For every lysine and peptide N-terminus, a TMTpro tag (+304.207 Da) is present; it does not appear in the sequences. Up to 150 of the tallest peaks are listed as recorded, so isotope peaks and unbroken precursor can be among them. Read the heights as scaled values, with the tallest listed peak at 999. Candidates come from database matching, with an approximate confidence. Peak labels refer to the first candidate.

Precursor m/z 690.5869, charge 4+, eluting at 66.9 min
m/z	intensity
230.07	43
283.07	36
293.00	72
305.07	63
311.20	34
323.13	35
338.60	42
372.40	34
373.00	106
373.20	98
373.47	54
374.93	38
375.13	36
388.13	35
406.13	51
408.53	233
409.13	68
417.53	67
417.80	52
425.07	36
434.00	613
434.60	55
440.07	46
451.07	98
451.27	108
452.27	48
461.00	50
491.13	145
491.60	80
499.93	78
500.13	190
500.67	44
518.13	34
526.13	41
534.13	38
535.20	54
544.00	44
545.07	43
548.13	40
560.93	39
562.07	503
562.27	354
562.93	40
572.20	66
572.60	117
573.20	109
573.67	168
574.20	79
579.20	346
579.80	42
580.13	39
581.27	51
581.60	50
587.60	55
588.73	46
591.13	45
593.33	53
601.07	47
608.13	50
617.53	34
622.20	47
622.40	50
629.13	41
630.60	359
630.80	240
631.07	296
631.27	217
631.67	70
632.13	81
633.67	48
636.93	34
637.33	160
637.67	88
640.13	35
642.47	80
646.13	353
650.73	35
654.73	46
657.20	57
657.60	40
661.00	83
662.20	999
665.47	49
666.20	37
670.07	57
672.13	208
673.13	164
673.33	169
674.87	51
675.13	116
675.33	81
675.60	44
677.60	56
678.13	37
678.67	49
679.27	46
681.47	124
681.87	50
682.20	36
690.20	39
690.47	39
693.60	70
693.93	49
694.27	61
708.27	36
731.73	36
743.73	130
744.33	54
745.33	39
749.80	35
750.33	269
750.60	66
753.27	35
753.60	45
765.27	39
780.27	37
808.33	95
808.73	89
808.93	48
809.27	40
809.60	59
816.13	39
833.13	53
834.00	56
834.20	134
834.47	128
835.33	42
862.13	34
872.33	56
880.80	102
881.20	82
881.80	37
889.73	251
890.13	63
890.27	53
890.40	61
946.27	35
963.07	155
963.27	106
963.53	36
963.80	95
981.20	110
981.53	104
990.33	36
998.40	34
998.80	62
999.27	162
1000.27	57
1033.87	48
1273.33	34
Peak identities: 500.13: y8^2; 548.13: b2; 573.67: y9^2; 630.60: y10^2; 637.33: b8^2; 675.13: y5; 743.73: y12^2; 750.33: b10^2; 808.33: y13^2; 834.20: b5; 880.80: b12^2 or y14-H2O^2; 889.73: y14^2; 963.80: y15^2; 981.20: b6 or y8-H2O; 999.27: y8; 1000.27: y8 13C
Proposed sequence: DQQSAFYEILNM[Oxidation]PNLNEEQR, secure
PTMs: oxidation on M12 | Molecular formula: C112[13C]7H184N30[15N]2O41S | Error: -0.3 ppm | Share of listed intensity explained: 18% | Bonds covered: 9 of 19 | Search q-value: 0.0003 | Protein match: Immunoglobulin G-binding protein A (spa, P38507) | Protein's organism: Staphylococcus aureus | Observed mass: 2758.318 Da | Stretches of unproven order: D1-Q2, Q3-A5, P13-L15, N16-R20

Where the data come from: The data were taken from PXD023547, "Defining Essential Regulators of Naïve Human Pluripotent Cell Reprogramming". The sample is from Homo sapiens. The sample: material: pluripotent stem cell chromatin; extract: anti-PCGF3+5 chromatin immunoprecipitation (RIME). Proteins were subjected to digestion with trypsin. Measured on Orbitrap Fusion Lumos (CID). Fragment tolerance: 0.5 m/z.